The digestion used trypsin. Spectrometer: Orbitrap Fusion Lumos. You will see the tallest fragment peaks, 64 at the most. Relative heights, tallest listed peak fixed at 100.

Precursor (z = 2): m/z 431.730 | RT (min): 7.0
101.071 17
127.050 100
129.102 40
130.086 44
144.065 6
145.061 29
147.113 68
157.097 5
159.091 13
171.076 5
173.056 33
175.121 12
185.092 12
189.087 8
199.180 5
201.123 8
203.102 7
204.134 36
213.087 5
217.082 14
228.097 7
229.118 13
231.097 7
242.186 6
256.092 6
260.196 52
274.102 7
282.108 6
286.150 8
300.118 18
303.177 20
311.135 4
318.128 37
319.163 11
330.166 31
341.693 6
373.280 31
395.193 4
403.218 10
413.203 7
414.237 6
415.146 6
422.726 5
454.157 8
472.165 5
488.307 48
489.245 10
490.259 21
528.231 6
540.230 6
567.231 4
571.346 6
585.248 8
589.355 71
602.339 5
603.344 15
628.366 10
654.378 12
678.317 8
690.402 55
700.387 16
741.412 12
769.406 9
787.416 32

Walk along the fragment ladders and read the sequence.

Given a precursor m/z of 431.730 and a charge of 2+, the neutral mass equals 861.445 Da.

The y series goes from the C-terminus, and its starting value is water plus a proton (19.018):
y1 147.113: +128.095 = K
y2 260.196: +113.083 = L/I
y3 373.280: +113.084 = L/I
y4 488.307: +115.027 = D
y5 589.355: +101.048 = T
y6 690.402: +101.047 = T
The gap from the last y ion to the whole peptide (MH+) is 172.05, which corresponds to maybe D + G; order not shown

b series | from N-terminus | start H+ (1.007):
b2 173.056: +172.049 = maybe D + G; order not shown
b3 274.102: +101.046 = T

Putting the steps together: <gap 172.049>TTDLLK. This is not a full sequence. Read L as L or I.

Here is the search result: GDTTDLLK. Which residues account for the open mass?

Gap 172.049 -> GD (172.048)
Total: 861.444 Da calculated, 861.445 Da from the precursor.

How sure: confident, 99%
Marked peaks: 589.355 -> y5, 147.113 -> y1, 690.402 -> y6, 260.196 -> y2, 488.307 -> y4, 130.086 -> y1-NH3, 129.102 -> y1-H2O, 318.128 -> int(DTT), 173.056 -> b2, 787.416 -> y7-H2O, 330.166 -> int(TDL), 373.280 -> y3, 145.061 -> a2, 300.118 -> int(DTT-H2O), 217.082 -> int(DT), 229.118 -> int(DL), 185.092 -> int(TT-H2O), 403.218 -> y7²⁺, 201.123 -> int(DL-CO), 585.248 -> b6-H2O, 189.087 -> int(DT-CO), 203.102 -> int(TT), 274.102 -> b3, 242.186 -> y2-H2O, 571.346 -> y5-H2O, 256.092 -> b3-H2O, 472.165 -> b5-H2O, 422.726 -> p-H2O²⁺